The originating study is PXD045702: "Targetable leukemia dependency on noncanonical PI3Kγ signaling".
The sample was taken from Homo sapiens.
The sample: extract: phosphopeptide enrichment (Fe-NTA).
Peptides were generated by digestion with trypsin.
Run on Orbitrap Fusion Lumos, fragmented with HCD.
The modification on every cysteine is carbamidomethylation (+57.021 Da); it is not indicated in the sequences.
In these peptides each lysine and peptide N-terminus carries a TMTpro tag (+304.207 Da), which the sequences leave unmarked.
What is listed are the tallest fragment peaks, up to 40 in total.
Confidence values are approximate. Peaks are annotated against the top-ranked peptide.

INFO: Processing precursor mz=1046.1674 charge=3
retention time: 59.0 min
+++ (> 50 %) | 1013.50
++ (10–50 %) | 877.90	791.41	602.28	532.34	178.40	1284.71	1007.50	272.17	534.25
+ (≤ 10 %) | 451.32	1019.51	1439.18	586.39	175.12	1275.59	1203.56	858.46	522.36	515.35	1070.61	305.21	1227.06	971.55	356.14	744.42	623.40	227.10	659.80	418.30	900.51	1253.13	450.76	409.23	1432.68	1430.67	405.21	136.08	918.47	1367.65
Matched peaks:
175.12	y1 +R
405.21	y3 +TE
534.25	y4 +E
515.35	b2 +PL
586.39	b3 +A
900.51	b6 +GQE
971.55	b7 +A
1070.61	b8 +V
1284.71	b10 +VD
918.47	b15^2
1203.56	y10-H3PO4
602.28	y10-H3PO4^2
659.80	y11-H3PO4^2
877.90	y15-H3PO4^2
1227.06	y22-H3PO4^2
1253.13	b21-H3PO4^2
1432.68	b24-H3PO4^2
1013.50	precursor-H3PO4^3
305.21	intact tag
First choice: PLAGQEAVVDLHADDSRIS(+79.97)EDETER - toss-up, 45% / PLAGQEAVVDLHADDS(+79.97)RISEDETER - toss-up, 45%
The fragments leave the site open.
Observed mass: 3135.480 Da